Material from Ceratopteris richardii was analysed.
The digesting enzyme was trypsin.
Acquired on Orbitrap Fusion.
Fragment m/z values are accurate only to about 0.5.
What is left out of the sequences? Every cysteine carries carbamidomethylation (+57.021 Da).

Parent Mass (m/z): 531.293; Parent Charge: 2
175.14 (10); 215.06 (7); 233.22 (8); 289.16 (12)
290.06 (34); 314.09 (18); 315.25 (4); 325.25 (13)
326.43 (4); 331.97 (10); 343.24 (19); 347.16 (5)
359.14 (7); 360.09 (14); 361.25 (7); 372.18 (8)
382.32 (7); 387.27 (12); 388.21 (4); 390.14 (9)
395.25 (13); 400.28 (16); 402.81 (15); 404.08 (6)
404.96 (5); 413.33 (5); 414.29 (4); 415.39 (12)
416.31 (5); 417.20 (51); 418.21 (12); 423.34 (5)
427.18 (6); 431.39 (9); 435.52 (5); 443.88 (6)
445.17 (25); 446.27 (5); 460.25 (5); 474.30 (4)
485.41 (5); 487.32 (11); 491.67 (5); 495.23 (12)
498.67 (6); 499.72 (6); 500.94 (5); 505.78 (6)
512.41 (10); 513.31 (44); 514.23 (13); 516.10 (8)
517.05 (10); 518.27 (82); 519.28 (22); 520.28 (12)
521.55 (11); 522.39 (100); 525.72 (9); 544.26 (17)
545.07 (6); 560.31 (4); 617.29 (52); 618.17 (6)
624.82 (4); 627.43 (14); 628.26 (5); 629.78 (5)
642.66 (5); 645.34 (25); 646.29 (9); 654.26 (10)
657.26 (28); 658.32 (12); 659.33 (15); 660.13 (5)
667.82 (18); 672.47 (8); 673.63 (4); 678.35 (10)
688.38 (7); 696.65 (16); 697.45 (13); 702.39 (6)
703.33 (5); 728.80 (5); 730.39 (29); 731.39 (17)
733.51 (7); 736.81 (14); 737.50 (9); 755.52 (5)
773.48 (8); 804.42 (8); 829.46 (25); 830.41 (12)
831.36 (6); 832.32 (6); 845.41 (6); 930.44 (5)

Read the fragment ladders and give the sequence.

For the precursor at m/z 531.293 in charge state 2+, the neutral mass is 1060.571 Da.

In the y series, reading runs from the C-terminus and begins at water plus a proton (19.018):
y1 175.14: +156.12 = R
y? 289.16: +114.02 = a mass that would fit N, or G + G
y? 360.09: +70.93 = A
y? 417.20: +57.11 = G
y? 518.27: +101.07 = T
y? 617.29: +99.02 = V
y? 730.39: +113.10 = L/I
y? 829.46: +99.07 = V
y? 930.44: +100.98 = T
Delta (MH+ - last y): 131.14 = M

b ions in order from the N-terminus, measured from a proton (1.007):
b? 445.17: +444.16 = an open gap
b? 544.26: +99.09 = V
b? 645.34: +101.08 = T
b? 702.39: +57.05 = G
b? 773.48: +71.09 = A
MH+ minus water minus the last b ion: 270.09 = possibly N + R

Sequence with mass gaps: MTVLVTGA<114.02>R. I and L are not distinguished.

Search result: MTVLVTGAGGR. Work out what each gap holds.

114.02 Da is GG, whose residues add up to 114.043.
Peptide mass: 1060.570 Da (calculated).

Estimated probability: 0.99
Interpreted peaks: y1 = 175.14, y3 = 289.16, b3-H2O = 314.09, y4 = 360.09, y9++ = 415.39, y5 = 417.20, y5 iso1 = 418.21, b4-H2O = 427.18, b4 = 445.17, b4 iso1 = 446.27, y6 = 518.27, y6 iso1 = 519.28, prec-H2O++ = 522.39, b5 = 544.26, b5 iso1 = 545.07, y7 = 617.29, y7 iso1 = 618.17, b6 = 645.34, b6 iso1 = 646.29, b7 = 702.39, y8 = 730.39, y8 iso1 = 731.39, b8 = 773.48, y9 = 829.46, y10 = 930.44